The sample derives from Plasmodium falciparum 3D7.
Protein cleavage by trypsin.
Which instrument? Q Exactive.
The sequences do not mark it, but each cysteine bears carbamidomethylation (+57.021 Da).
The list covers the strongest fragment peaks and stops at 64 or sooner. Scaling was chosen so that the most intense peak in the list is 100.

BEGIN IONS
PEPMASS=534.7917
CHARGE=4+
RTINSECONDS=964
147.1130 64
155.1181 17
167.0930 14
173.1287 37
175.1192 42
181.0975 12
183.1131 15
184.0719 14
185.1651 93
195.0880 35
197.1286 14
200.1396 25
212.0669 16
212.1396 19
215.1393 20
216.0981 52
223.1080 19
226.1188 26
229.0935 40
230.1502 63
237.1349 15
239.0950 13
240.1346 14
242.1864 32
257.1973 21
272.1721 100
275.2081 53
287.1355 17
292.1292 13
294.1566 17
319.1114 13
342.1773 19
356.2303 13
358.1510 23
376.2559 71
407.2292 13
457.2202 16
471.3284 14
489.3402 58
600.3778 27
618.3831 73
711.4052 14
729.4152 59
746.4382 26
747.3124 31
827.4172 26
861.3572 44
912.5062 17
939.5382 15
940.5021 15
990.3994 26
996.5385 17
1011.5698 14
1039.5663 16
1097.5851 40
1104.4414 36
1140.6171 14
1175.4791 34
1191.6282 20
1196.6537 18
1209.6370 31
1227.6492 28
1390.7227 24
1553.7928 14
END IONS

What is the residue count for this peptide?
18 residues long.

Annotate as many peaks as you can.
618.3831 y5; 376.2559 y3; 147.1130 y1; 729.4152 y6-NH3; 489.3402 y4; 275.2081 y2; 1097.5851 y9; 242.1864 b2; 1209.6370 b11-H2O; 1227.6492 b11; 600.3778 y5-H2O; 746.4382 y6; 1390.7227 b12; 358.1510 int. YGH; 257.1973 y2-H2O; 342.1773 int. NNL; 1196.6537 y10; 294.1566 int. GHV; 996.5385 y8; 912.5062 a8; 1039.5663 b9; 457.2202 int. YGHV; 940.5021 b8; 1553.7928 y13; 1140.6171 b10; 1011.5698 a9; 471.3284 y4-H2O; 356.2303 b3

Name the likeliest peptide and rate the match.
LKNNLYGHVTSYQELTKK
How sure: 0.99
Close rivals: none in contention

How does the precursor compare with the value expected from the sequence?
The calculated m/z equals 534.7917; accordingly, the error equals +0.1 ppm.

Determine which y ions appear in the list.
y1, y2, y3, y4, y5, y6, y8, y9, y10 and y13.

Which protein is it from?
DnaJ homolog subfamily C member 16 (PF3D7_1108700, Q8IIR6), residues 391 to 408.